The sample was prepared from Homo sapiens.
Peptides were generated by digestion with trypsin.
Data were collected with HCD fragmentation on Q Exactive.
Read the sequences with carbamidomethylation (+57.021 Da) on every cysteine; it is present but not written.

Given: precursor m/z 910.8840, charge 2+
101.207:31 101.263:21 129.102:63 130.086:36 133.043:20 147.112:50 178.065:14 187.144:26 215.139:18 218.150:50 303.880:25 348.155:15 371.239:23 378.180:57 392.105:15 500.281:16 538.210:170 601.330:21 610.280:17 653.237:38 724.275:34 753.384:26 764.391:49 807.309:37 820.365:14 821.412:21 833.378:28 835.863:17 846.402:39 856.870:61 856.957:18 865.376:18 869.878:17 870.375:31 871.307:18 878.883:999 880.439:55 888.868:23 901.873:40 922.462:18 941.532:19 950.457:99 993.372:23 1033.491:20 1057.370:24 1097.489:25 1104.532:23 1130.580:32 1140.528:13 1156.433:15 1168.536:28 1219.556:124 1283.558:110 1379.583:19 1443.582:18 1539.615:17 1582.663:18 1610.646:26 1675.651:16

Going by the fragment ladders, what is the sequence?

The uncharged mass of the precursor at m/z 910.8840 (2+) is 1819.753 Da.

The y-ion series, read from the C-terminus, with a start of 19.018 (water plus a proton):
y1 147.112: +128.094 = K
y2 218.150: +71.038 = A
y3 378.180: +160.030 = C(+57.02)
y4 538.210: +160.030 = C(+57.02)
y5 653.237: +115.027 = D
y6 724.275: +71.038 = A
y7 871.307: +147.032 = M(+15.99)
y(n) 1057.370: +186.063 = a gap consistent with W, or A + D, or E + G
MH+ minus the last y ion: 763.39 = a gap, not read here

b series (read from the N-terminus; start 1.007, a proton):
b2 215.139: +214.132 = a gap consistent with L/I + T
b3 371.239: +156.100 = R
b4 500.281: +129.042 = E
b5 601.330: +101.049 = T
b6 764.391: +163.061 = Y
b7 821.412: +57.021 = G
b8 950.457: +129.045 = E
b9 1097.489: +147.032 = M(+15.99)
b10 1168.536: +71.047 = A
b11 1283.558: +115.022 = D
b12 1443.582: +160.024 = C(+57.02)
Gap from the last b ion to MH+ - H2O: 359.17 = a gap, not read here

That gives [gap 214.132]RETYGEM(ox)ADCCAK; these steps do not settle the rest.

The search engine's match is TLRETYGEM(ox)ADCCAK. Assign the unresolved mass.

Gap 214.132 -> TL (214.132)
The whole peptide comes to 1819.754 Da, against 1819.753 measured.

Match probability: 99%
Ions assigned:
prec-64^2: 878.883
y4: 538.210
b11-64: 1219.556
b11: 1283.558
b8: 950.457
y1-18: 129.102
y3: 378.180
y1: 147.112
y2: 218.150
b6: 764.391
prec-18^2: 901.873
y5: 653.237
y7-64: 807.309
y1-17: 130.086
y6: 724.275
b10: 1168.536
a2: 187.144
b14-64: 1610.646
b9: 1097.489
y9: 1057.370
b10-64: 1104.532
y9-64: 993.372
b3: 371.239
b5: 601.330
b7: 821.412
immonium C(cam): 133.043
b9-64: 1033.491
b12-64: 1379.583
b12: 1443.582
b2: 215.139
a8: 922.462
y7: 871.307
b13-64: 1539.615
b4: 500.281
CCA internal: 392.105
y10-64: 1156.433
a10: 1140.528